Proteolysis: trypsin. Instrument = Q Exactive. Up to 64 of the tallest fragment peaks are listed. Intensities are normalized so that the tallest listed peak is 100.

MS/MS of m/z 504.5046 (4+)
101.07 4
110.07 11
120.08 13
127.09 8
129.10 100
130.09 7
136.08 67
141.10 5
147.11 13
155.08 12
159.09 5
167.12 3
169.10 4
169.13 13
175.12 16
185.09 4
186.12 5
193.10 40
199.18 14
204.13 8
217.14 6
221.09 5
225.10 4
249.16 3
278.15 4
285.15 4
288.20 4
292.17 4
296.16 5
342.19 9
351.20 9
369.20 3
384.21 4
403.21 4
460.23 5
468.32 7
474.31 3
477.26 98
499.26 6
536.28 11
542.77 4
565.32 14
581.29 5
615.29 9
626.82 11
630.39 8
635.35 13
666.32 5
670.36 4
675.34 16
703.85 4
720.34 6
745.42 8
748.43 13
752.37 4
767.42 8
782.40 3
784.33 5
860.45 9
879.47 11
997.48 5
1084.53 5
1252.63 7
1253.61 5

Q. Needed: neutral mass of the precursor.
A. 2013.989 Da; that is (m/z − 1.00728) times 4.

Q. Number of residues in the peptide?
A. Peptide length = 18 residues.

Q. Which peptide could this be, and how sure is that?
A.
#1 GYYKPGPPASHDDQTLLR, 0.99

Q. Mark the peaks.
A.
y1	175.12
y2	288.20
y5	630.39
y6	745.42
y8^2+	499.26
y9	1084.53
y9^2+	542.77
y11	1252.63
y11^2+	626.82
y12^2+	675.34
y13^2+	703.85
y14^2+	752.37
b2	221.09
b6	666.32
a2	193.10
Q immonium	101.07
H immonium	110.07
Y immonium	136.08

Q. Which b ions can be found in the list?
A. b2 and b6.